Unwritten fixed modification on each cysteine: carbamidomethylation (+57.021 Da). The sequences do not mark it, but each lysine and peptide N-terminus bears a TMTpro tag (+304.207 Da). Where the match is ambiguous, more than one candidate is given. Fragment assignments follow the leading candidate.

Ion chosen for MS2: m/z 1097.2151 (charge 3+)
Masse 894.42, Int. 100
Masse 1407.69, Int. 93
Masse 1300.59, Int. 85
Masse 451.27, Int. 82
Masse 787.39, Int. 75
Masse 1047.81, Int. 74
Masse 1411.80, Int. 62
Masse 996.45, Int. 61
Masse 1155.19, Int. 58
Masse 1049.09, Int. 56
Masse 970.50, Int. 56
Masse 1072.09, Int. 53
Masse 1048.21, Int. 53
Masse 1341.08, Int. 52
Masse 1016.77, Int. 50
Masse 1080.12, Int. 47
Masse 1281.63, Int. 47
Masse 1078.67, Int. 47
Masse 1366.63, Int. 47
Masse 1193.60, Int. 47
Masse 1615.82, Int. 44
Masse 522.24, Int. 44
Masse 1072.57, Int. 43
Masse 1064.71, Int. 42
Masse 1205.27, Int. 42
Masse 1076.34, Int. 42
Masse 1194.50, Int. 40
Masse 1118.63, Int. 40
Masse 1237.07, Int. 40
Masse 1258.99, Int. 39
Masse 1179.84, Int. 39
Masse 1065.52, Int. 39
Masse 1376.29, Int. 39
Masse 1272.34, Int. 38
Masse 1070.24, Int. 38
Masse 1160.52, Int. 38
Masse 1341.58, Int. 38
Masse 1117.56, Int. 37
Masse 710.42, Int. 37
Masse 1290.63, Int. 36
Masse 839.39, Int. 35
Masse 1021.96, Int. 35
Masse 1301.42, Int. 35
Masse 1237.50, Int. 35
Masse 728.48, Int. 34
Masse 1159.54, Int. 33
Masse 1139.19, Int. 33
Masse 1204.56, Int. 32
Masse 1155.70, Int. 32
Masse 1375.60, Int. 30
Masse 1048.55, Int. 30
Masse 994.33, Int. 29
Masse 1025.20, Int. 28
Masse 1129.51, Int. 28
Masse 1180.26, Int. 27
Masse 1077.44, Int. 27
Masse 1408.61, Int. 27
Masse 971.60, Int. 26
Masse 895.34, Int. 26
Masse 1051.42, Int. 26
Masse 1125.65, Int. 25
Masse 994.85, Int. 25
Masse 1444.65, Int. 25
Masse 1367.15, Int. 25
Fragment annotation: 451.27 y1 +K, 522.24 y2 +A, 710.42 y4 +TS, 839.39 y5 +E, 970.50 y6 +M, 1117.56 y7 +F, 1407.69 y22^2, 994.33 b6, 1193.60 b8 +AQ, 1160.52 b18^2, 1048.55 y16^2 or b7-NH3, 1375.60 b22-H2O^2 or b22-NH3^2, 971.60 y6 isotope, 1194.50 b8 isotope
Suggested sequence: AVDFQEAQSYADDNSLLFMETSAK picked at isotope +1
Estimated probability: 0.45
Next best: AVDFQEAQ[+0.9840]SYADDNSLLFMETSAK, probability 0.30; AVDFQEAQSYADDN[+0.9840]SLLFMETSAK, probability 0.10
Protein match: small monomeric GTPase (RAB5A, A0A5F7ZCT3) | Species: Macaca mulatta | Measured neutral mass: 3288.623 Da (M+1 peak)

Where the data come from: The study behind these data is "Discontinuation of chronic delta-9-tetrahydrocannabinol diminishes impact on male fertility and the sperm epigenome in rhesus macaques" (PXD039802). Source species: Macaca mulatta. The sample: run type: fraction series; material: seminal fluid; mixed conditions: pre-THC, moderate THC, heavy THC and post-discontinuation samples plus pooled reference. The proteins had been digested by trypsin. What were the spectra measured on? Orbitrap Fusion. Fragments were measured at unit resolution, so match them within 0.5 m/z.